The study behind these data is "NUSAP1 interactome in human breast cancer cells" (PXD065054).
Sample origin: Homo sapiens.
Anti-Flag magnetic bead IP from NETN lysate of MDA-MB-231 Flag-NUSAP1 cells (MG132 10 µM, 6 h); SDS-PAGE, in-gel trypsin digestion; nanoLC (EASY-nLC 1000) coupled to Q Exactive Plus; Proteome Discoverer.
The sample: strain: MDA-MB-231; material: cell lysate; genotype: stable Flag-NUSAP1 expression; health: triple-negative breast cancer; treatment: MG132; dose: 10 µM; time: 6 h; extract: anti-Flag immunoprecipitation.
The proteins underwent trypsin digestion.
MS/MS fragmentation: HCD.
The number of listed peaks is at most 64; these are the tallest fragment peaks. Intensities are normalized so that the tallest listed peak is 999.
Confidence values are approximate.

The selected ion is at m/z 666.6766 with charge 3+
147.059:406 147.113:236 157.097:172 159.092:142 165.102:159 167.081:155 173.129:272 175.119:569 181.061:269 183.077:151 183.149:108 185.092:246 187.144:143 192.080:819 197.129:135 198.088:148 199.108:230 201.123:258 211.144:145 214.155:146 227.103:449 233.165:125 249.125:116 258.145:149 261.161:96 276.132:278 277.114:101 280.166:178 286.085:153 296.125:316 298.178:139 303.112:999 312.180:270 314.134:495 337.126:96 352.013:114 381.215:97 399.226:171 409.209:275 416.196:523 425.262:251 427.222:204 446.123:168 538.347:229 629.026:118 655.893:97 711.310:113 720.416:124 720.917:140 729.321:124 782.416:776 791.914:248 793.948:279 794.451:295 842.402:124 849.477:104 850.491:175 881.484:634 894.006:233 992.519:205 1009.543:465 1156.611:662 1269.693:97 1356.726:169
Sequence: C(+71.04)QLPESIFQVDELLHR (moderate)
Precursor neutral mass: 1997.008 Da
Peak assignments: 175.119: y1, 312.180: y2, 425.262: y3, 538.347: y4, 782.416: y6, 881.484: y7, 1009.543: y8, 1156.611: y9, 1269.693: y10, 1356.726: y11, 791.914: y13^2+, 303.112: b2, 416.196: b3, 729.321: b6, 842.402: b7, 261.161: y4-NH3^2+, 992.519: y8-NH3, 286.085: b2-NH3, 711.310: b6-H2O, 147.059: a1, 173.129: internal SI-CO, 183.149: internal LP-CO, 199.108: internal PE-CO, 201.123: internal SI, 211.144: internal LP, 227.103: internal PE, 276.132: internal FQ, 296.125: internal PES-H2O, 314.134: internal PES